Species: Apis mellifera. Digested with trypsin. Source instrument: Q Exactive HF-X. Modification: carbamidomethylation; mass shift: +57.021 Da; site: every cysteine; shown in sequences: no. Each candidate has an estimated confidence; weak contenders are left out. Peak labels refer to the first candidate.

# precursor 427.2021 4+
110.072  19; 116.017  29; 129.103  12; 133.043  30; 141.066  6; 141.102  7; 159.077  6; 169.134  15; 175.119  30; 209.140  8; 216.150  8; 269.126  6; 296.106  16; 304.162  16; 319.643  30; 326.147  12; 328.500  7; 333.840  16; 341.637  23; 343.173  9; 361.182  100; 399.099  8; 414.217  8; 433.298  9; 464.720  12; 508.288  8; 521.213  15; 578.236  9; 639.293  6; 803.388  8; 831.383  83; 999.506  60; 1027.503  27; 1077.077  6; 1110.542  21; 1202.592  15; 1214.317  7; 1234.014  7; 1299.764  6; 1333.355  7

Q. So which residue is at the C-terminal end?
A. R, arginine.

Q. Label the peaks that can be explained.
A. imm H = 110.072 | a_1 = 133.043 | int(TG-H2O) = 141.066 | int(TG) = 159.077 | y_1 = 175.119 | a_2 = 296.106 | y_2 = 304.162 | b_8+++ = 343.173 | y_3 = 361.182 | b_7++ = 464.720 | int(KLEH) = 508.288 | y_4 = 521.213 | y_5 = 578.236 | a_6 = 803.388 | b_6 = 831.383 | a_8 = 999.506 | b_8 = 1027.503 | b_9-H2O = 1110.542

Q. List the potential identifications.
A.
1. CYKLEHPVTGCGER: 99%

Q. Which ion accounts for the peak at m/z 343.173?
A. m/z 343.173 is b_8+++: the first 8 residues (CYKLEHPV), charge 3+.